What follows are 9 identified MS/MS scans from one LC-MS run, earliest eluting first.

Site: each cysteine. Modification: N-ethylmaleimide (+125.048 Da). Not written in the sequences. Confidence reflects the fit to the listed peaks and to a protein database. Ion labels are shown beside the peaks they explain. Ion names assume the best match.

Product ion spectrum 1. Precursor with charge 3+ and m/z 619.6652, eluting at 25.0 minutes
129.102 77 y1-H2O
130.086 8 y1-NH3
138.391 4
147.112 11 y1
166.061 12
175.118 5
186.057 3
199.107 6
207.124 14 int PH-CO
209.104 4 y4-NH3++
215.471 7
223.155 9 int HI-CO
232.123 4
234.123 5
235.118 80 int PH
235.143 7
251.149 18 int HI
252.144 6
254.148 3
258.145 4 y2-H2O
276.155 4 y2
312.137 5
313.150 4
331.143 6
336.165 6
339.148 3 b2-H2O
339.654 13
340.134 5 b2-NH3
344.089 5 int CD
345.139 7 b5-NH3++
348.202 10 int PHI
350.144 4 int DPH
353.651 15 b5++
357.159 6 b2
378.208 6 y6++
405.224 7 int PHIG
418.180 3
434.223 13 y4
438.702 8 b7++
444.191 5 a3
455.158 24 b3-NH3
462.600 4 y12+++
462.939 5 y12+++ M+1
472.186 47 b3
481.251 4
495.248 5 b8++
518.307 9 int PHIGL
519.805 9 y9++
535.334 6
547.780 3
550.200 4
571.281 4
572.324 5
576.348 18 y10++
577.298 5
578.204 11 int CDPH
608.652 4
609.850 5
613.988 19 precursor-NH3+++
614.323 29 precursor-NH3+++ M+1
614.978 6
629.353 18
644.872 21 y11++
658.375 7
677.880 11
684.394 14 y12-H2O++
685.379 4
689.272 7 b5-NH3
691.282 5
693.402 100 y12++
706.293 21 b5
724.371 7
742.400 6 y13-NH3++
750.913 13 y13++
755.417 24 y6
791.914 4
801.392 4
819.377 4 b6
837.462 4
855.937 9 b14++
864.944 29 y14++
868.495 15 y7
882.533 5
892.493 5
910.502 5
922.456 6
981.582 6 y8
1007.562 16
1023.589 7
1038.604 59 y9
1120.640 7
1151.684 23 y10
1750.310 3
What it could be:
#1 KCDPHIGLLHR[+28.0313]GTEK	highly likely, 85%

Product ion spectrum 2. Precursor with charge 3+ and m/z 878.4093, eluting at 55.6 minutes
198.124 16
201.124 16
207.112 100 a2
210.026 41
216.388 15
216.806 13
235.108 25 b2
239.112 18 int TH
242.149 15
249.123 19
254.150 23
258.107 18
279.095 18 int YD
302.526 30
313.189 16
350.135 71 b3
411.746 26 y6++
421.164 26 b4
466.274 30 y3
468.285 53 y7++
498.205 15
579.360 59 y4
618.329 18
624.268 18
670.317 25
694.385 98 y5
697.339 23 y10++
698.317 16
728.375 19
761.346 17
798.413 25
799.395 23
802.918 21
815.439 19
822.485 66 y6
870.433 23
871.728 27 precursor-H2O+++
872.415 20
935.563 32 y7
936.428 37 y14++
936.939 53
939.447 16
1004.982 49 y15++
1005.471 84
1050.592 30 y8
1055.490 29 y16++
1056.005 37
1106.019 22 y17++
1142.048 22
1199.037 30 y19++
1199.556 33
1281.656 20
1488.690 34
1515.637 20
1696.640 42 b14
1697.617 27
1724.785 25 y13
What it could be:
#1 AYDATTHFETTCDDIKDIYKR isolated at M+2	almost certain, 99%

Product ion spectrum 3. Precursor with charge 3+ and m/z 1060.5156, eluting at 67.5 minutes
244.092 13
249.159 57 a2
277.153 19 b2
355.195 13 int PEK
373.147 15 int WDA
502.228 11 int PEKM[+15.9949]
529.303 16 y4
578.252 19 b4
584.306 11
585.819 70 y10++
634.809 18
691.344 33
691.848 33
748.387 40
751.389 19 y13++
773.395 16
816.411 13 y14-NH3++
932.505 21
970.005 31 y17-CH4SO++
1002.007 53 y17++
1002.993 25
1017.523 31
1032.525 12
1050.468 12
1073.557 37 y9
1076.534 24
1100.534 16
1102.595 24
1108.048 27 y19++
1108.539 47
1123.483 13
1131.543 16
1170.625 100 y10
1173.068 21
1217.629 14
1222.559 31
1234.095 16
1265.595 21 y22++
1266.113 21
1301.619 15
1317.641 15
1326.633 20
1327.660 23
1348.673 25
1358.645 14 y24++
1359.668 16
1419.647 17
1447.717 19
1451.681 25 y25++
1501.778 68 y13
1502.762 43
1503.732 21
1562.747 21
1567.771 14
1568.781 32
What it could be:
#1 YLWDASVEPDPEKM[+15.9949]PSFPPNYGLPERK isolated at M+1	highly likely, 90%

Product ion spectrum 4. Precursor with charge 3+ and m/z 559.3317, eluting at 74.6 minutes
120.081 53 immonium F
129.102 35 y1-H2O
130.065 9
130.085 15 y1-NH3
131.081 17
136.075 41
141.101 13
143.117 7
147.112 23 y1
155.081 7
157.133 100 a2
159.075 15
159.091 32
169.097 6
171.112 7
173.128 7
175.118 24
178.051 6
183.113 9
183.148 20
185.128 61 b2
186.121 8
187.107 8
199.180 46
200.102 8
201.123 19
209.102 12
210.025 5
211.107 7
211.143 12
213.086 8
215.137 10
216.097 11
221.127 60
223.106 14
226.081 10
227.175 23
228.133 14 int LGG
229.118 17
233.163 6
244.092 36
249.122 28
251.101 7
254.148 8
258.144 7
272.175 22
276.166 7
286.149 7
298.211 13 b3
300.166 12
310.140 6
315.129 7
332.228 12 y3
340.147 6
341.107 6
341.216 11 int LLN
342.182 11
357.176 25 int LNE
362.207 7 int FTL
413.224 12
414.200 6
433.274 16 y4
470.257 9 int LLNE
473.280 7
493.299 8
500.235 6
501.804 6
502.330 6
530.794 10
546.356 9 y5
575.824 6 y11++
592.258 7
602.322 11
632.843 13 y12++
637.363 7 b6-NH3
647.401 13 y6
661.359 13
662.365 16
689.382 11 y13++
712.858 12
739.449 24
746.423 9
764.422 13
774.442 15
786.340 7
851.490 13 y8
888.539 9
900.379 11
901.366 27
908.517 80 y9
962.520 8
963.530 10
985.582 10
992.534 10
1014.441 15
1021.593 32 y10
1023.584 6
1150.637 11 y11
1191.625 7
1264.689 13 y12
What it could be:
#1 ALLLNELGGFTLTGKK isolated at M+1	almost certain, 99%

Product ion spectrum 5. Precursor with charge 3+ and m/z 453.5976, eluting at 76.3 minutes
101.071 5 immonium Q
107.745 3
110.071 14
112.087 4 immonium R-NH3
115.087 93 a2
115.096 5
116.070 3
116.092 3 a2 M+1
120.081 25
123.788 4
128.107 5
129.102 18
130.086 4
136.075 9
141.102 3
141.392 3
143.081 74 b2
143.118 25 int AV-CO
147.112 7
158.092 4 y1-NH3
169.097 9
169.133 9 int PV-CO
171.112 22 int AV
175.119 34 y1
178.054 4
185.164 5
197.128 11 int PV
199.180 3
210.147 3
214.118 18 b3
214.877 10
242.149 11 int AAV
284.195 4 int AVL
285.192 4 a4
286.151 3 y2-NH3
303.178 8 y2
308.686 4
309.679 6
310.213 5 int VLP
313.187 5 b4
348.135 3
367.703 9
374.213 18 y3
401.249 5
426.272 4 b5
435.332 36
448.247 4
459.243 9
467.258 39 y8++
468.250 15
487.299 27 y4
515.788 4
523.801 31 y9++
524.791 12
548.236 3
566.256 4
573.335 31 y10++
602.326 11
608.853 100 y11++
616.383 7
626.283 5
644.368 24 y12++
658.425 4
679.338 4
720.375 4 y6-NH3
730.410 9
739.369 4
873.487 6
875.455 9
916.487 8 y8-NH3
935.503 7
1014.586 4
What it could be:
#1 AAAVLPVLDLAQR with a sodium ion in place of a proton (+21.982 Da) (unlocalised)	highly likely, 90%

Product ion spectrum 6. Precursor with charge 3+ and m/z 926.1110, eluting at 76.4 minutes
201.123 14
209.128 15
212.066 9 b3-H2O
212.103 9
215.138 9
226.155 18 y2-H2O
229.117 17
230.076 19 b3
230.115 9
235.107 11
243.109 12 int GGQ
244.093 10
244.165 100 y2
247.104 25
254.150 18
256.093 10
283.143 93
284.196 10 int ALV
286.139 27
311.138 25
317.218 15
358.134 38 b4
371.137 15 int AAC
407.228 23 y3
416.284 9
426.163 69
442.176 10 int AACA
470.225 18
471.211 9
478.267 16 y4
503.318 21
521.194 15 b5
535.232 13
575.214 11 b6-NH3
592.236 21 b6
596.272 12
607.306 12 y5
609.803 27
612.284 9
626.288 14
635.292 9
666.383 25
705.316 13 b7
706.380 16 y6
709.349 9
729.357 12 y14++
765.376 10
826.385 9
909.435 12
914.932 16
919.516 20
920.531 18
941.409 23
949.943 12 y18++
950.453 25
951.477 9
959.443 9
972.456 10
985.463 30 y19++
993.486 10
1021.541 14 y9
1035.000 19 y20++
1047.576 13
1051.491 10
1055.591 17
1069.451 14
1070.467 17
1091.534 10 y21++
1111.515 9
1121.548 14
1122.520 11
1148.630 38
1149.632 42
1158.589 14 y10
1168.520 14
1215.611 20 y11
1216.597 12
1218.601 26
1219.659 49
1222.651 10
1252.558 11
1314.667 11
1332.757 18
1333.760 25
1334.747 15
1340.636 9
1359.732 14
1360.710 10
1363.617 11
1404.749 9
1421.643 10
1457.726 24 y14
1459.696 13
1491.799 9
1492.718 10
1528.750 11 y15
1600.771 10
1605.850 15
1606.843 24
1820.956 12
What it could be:
#1 DGGQYALVAACAAGGQGHAMIVEAYPK isolated at M+3	almost certain, 99%

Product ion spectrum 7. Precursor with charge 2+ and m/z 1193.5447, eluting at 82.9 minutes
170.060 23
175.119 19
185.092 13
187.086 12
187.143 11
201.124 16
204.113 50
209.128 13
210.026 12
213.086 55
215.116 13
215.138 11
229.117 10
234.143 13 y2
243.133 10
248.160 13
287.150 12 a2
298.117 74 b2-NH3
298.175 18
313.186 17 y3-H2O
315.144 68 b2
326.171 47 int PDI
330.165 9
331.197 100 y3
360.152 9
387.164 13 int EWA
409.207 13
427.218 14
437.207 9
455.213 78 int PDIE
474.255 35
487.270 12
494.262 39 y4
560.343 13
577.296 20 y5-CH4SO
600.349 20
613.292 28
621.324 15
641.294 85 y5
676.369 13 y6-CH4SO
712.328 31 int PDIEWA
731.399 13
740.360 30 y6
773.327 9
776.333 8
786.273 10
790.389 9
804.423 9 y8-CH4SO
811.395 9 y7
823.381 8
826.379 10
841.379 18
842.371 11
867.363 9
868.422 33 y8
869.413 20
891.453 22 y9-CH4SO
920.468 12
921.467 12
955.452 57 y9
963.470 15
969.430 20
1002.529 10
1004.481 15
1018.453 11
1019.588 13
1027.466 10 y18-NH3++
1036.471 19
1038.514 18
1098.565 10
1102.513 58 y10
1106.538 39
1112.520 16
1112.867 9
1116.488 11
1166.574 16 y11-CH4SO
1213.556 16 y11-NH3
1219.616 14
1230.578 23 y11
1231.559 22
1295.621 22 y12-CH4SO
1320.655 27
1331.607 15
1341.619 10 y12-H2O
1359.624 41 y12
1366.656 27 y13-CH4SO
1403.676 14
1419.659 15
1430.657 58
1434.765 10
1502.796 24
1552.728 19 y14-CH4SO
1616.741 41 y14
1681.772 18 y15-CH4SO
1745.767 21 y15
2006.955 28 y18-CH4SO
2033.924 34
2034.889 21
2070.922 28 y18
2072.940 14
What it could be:
#1 WQPDIEWAEQFSGAVM[+15.9949]YPSK isolated at M+1	almost certain, 99%

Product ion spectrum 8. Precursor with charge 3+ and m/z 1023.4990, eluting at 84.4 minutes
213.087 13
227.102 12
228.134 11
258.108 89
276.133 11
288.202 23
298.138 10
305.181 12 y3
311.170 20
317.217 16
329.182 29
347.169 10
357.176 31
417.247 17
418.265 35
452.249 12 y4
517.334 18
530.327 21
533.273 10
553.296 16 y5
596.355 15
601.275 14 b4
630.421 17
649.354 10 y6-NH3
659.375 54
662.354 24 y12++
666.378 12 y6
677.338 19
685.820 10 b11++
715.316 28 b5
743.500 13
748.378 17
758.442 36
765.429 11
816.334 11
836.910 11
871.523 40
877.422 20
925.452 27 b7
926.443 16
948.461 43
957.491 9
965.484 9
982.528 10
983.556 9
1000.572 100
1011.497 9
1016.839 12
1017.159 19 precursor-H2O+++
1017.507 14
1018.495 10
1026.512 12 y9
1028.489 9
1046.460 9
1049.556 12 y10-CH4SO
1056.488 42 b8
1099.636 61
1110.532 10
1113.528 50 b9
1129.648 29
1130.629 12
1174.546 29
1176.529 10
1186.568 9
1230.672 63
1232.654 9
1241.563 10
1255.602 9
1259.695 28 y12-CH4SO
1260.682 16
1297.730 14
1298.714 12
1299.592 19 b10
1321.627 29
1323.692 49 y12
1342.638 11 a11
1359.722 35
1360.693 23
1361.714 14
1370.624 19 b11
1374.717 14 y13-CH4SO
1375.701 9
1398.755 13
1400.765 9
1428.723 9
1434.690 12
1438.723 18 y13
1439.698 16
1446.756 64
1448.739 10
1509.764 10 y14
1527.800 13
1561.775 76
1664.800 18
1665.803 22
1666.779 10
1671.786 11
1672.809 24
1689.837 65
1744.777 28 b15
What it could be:
#1 ERWENPLMGWASTADPLSNM[+15.9949]VLTFSAK isolated at M+1	almost certain, 99%

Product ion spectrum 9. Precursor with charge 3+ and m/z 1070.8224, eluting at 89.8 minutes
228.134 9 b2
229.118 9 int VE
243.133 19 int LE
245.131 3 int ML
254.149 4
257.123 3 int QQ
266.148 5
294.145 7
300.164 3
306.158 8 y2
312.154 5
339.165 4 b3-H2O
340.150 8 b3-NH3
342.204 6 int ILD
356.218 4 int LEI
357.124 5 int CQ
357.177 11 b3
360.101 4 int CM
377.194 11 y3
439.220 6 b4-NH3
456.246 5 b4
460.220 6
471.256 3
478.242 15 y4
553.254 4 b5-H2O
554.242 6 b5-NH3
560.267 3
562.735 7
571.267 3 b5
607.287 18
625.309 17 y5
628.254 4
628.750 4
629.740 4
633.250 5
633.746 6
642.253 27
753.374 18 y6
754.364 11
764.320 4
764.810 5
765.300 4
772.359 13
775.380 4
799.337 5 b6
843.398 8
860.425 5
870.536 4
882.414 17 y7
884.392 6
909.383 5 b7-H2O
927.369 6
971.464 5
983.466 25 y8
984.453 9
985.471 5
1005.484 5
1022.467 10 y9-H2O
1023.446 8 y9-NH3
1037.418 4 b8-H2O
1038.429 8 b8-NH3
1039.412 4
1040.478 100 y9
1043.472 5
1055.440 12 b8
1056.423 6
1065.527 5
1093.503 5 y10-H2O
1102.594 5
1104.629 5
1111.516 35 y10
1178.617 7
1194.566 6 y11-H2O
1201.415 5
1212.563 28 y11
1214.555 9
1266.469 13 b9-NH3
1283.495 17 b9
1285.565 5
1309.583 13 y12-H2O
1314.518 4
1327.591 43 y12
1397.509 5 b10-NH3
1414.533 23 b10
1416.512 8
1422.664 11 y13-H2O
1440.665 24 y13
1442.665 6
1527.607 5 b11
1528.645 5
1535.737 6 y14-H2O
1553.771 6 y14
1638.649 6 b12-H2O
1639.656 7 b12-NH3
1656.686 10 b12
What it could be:
#1 QVEVDCQQCMLEILDTAGTEQFTAMR isolated at M+1	almost certain, 99%

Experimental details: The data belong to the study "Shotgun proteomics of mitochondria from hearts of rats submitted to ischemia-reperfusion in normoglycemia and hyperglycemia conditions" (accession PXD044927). The origin of the sample is Rattus norvegicus. Study of how hyperglycemia affects heart sensitivity to ischemia-reperfusion. Isolated rat hearts were perfused ex vivo with normoglycemic or hyperglycemic Krebs-Henseleit buffer and submitted to ischemia-reperfusion, and cardiac mitochondria were analysed by label-free shotgun proteomics. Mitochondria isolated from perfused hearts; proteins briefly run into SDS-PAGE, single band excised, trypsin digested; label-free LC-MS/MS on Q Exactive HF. Recorded for this sample: material: cardiac mitochondria; treatment: ex vivo ischemia-reperfusion; medium: hyperglycemic Krebs-Henseleit buffer. enzyme=trypsin. These spectra were measured on Q Exactive HF.